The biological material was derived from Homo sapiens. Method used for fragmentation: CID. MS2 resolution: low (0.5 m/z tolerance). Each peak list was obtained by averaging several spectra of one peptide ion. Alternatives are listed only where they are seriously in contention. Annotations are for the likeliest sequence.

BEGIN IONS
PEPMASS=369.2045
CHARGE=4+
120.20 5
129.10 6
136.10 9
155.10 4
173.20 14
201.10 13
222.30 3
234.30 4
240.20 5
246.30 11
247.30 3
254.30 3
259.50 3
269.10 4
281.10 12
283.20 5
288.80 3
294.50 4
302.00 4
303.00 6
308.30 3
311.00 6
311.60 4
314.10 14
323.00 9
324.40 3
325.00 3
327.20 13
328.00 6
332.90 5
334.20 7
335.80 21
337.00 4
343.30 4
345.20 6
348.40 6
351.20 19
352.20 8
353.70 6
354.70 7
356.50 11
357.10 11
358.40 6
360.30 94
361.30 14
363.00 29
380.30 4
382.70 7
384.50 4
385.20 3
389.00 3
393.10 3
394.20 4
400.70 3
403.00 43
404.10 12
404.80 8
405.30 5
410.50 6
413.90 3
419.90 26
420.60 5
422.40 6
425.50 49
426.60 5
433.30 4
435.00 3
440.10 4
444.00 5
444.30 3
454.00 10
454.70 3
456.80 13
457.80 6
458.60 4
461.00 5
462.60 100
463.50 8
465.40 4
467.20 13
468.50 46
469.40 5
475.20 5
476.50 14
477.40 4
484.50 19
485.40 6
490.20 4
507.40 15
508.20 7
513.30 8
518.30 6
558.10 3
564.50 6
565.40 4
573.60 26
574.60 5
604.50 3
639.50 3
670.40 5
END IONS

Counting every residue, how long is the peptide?
12 residues in total.

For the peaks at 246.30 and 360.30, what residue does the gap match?
The interval measures 114.00 and matches asparagine (N), residue mass 114.04.

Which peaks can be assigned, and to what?
y3 360.30
y10+++ 425.50
y11+++ 468.50
b7++ 403.00
y9++ 573.60
y5++ 335.80
b8++ 484.50
y4 507.40
a2 173.20
y3 iso1 361.30
b2 201.10
y2 246.30
Y immonium 136.10
y4 iso1 508.20
F immonium 120.20
y5 670.40

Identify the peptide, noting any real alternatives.
#1 AEKPKLHYFNAR	secure, 99%

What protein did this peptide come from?
Glutathione S-transferase A1 (GSTA1, P08263), residues 2 to 13.